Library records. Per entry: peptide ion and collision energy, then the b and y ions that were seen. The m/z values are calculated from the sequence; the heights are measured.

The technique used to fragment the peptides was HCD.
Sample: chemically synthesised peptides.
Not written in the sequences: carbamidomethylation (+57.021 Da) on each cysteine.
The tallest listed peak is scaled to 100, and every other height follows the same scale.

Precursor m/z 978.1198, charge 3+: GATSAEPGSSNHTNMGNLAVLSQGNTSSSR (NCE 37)
{129.066, 9} b(2) / {175.119, 32} y(1) / {230.114, 18} b(3) / {262.151, 6} y(2) / {317.146, 5} b(4)
{349.183, 9} y(3) / {388.183, 4} b(5) / {436.215, 13} y(4) / {517.225, 9} b(6) / {537.263, 13} y(5)
{651.306, 15} y(6) / {708.327, 88} y(7) / {836.386, 32} y(8) / {923.418, 100} y(9) / {1036.502, 87} y(10)
{1135.570, 43} y(11) / {1198.548, 3} b(25)++ / {1206.607, 39} y(12) / {1208.567, 12} y(24)++ / {1308.607, 5} y(26)++
{1319.691, 8} y(13) / {1433.734, 7} y(14) / {1490.756, 9} y(15) / {1621.796, 5} y(16) / {1735.839, 7} y(17)

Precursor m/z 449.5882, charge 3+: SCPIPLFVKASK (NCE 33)
{147.113, 4} y(1) / {234.145, 4} y(2) / {248.070, 44} b(2) / {266.676, 1} y(5)++ / {305.182, 9} y(3)
{340.211, 2} y(6)++ / {345.123, 1} b(3) / {396.753, 3} y(7)++ / {433.277, 18} y(4) / {445.279, 91} y(8)++
{458.207, 3} b(4) / {501.821, 4} y(9)++ / {532.345, 16} y(5) / {550.347, 2} y(10)++ / {555.260, 1} b(5)
{679.414, 48} y(6) / {792.498, 18} y(7) / {889.551, 100} y(8) / {1002.635, 2} y(9)

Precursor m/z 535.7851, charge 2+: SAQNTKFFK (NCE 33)
{147.113, 61} y(1) / {159.076, 74} b(2) / {287.135, 16} b(3) / {294.181, 49} y(2) / {392.721, 6} y(6)++
{401.178, 6} b(4) / {441.250, 54} y(3) / {456.751, 21} y(7)++ / {492.269, 32} y(8)++ / {502.226, 12} b(5)
{569.345, 25} y(4) / {630.321, 4} b(6) / {670.392, 38} y(5) / {777.389, 21} b(7) / {784.435, 100} y(6)
{912.494, 51} y(7) / {924.457, 12} b(8) / {983.531, 4} y(8)

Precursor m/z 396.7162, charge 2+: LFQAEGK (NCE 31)
{147.113, 28} y(1) / {204.134, 51} y(2) / {261.160, 23} b(2) / {333.177, 25} y(3) / {340.174, 7} y(6)++
{389.218, 3} b(3) / {404.214, 59} y(4) / {532.273, 87} y(5) / {646.320, 3} b(6) / {679.341, 100} y(6)

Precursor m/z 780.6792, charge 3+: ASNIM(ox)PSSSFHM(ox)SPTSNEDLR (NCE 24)
{159.076, 1} b(2) / {175.119, 1} y(1) / {273.119, 12} b(3) / {288.203, 9} y(2) / {386.203, 11} b(4)
{403.230, 1} y(3) / {466.228, 1} y(8)++ / {509.744, 1} y(9)++ / {533.239, 17} b(5) / {583.261, 1} y(10)++
{651.791, 1} y(11)++ / {661.779, 1} b(12)++ / {705.295, 1} b(13)++ / {717.324, 1} b(7) / {725.325, 1} y(12)++
{733.348, 1} y(6) / {768.841, 2} y(13)++ / {812.357, 3} y(14)++ / {855.873, 3} y(15)++ / {904.399, 100} y(16)++
{904.883, 86} b(17)++ / {931.448, 3} y(8) / {969.404, 3} b(18)++ / {977.917, 36} y(17)++ / {1018.480, 3} y(9)
{1026.917, 1} b(19)++ / {1034.459, 7} y(18)++ / {1091.481, 2} y(19)++ / {1165.515, 1} y(10) / {1175.515, 2} b(11)

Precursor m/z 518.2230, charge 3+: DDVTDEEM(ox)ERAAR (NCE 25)
{175.119, 1} y(1) / {231.061, 14} b(2) / {237.151, 1} y(4)++ / {317.193, 1} y(3) / {330.130, 7} b(3)
{375.190, 1} y(6)++ / {431.177, 3} b(4) / {439.711, 3} y(7)++ / {473.294, 1} y(4) / {504.232, 10} y(8)++
{546.204, 1} b(5) / {561.746, 30} y(9)++ / {612.270, 100} y(10)++ / {661.804, 27} y(11)++ / {675.247, 1} b(6)
{719.317, 1} y(12)++